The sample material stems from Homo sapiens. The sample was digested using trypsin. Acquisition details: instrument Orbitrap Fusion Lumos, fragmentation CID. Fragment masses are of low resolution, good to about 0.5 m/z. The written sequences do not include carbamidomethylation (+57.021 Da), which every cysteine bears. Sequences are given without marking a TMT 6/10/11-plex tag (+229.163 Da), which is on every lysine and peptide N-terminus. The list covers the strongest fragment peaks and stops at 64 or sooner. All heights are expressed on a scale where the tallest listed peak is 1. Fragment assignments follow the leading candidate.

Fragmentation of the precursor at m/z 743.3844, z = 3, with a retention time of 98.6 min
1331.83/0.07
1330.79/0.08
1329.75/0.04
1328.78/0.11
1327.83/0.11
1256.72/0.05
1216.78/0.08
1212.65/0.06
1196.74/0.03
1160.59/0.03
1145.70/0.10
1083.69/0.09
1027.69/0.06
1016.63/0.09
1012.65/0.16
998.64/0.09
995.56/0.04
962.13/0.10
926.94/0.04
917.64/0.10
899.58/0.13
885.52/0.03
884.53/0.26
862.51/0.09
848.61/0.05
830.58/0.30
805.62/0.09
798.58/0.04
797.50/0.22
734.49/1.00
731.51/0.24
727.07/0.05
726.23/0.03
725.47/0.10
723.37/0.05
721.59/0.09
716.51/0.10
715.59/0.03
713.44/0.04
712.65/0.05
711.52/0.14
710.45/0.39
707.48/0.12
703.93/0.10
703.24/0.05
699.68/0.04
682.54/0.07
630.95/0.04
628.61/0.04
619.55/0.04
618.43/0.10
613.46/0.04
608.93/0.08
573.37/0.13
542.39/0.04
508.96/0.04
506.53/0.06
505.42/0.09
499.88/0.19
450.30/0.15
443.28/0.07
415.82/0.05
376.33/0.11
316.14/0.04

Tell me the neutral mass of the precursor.
2227.131 Da, from (m/z − 1.00728) × 3.

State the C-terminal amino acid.
R = arginine.

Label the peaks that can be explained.
443.28 [y3], 542.39 [y10 2+], 573.37 [b8 2+], 608.93 [b9 2+], 613.46 [y5], 618.43 [b3], 619.55 [b3 iso1], 707.48 [b11-H2O 2+], 710.45 [y6], 711.52 [y6 iso1], 716.51 [b11 2+], 731.51 [b4], 797.50 [y7], 798.58 [y7 iso1], 830.58 [b5], 884.53 [y8], 885.52 [y8 iso1], 899.58 [b6-H2O], 917.64 [b6], 962.13 [b16 2+], 995.56 [y9-NH3], 998.64 [b7-H2O], 1012.65 [y9], 1016.63 [b7], 1027.69 [b17 2+], 1083.69 [y10], 1145.70 [b8], 1212.65 [y11], 1216.78 [b9]

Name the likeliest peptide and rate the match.
* QMELVSVEAQSSPGLHMR (prob. 99%)

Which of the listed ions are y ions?
y3, y5, y6, y7, y8, y9, y10 and y11.